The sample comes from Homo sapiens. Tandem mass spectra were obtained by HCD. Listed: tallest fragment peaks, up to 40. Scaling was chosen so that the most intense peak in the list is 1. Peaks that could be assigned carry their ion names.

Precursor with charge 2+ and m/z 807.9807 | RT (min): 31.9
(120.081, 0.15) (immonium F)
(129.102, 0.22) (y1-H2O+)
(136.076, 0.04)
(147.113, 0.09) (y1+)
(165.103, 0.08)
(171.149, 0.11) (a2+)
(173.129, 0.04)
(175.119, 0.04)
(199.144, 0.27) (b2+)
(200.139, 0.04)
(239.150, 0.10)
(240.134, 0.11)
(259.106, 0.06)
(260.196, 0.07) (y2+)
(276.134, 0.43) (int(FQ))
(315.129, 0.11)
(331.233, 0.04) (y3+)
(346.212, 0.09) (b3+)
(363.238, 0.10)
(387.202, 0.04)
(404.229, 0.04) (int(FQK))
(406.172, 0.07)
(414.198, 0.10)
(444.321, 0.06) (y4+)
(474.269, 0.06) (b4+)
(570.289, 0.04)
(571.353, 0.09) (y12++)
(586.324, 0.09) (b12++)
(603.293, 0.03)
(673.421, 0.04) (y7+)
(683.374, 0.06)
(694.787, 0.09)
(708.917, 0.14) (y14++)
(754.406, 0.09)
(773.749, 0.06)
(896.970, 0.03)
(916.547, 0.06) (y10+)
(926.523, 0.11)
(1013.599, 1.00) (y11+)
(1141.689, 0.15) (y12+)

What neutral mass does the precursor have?
Result 1613.947 Da; calc: (m/z − 1.00728) × 2.

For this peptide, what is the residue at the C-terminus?
K = lysine.

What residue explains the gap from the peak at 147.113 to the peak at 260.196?
Delta = 113.083; match: leucine or isoleucine (L/I) (residue mass 113.084).

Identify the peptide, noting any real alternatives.
1) VVFQKPSGVSAALALK 99%

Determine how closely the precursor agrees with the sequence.
The m/z should be 807.9825 in theory, so the error is -2.2 ppm.

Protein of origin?
Ribosomal RNA-processing protein 7 homolog A (RRP7A, Q9Y3A4), residues 121 to 136.

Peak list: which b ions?
b2, b3, b4 and b12.